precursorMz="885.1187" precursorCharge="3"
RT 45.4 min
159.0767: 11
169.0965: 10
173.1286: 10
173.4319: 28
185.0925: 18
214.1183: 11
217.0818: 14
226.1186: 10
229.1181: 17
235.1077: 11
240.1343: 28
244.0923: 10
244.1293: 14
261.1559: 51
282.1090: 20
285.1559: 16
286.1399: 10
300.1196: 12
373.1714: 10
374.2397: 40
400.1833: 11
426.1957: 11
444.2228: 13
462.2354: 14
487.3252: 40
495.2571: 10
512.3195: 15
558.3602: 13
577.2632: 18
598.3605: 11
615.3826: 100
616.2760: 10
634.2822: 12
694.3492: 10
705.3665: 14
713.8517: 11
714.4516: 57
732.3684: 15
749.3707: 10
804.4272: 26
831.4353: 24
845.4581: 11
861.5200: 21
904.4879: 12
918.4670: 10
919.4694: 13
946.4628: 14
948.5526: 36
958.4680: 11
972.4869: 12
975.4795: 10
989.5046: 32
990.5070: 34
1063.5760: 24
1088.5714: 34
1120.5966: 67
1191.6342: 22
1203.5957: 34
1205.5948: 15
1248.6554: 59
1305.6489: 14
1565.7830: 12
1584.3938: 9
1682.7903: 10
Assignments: y2+ (261.16); y3+ (374.24); y4+ (487.33); y5+ (558.36); y6+ (615.38); y7+ (714.45); y8+ (861.52); y9+ (948.55); y10+ (1063.58); y11+ (1120.60); y12+ (1191.63); y13+ (1248.66); y16+ (1565.78); b4+ (373.17); b6+ (577.26); b8+ (804.43); b9+ (918.47); b10+ (989.50); b10++ (495.26); b11+ (1088.57); b12+ (1203.60); y2-NH3+ (244.13); y6-NH3+ (598.36); b3-H2O+ (240.13); b10-NH3+ (972.49); b14-H2O++ (694.35); int(TG) (159.08); int(VN) (214.12); int(DT) (217.08); int(LD) (229.12); int(SF) (235.11); int(AGD) (244.09); int(VNA) (285.16); int(LDG) (286.14); int(NAVD) (400.18); b10+ isotope (990.51)
Best candidate: GSLDGFKVNAVDTTGAGDSFVGALLNK
Probability: 99%
Also possible: -
Modified residues: none
Molecular formula: C116H185N31O40
Intensity explained: 71%
Cleavages seen: 19 of 26
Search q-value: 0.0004
Source protein: fructokinase (Q42645)
Residues: 252-278
Order not shown by the fragments: G1-D4, G5-F6, K7-V8, N26-K27

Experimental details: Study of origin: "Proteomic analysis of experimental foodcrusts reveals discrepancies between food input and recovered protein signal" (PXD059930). Protease for the digest: trypsin. The mass spectrometer used was Orbitrap Fusion, with HCD as the fragmentation method.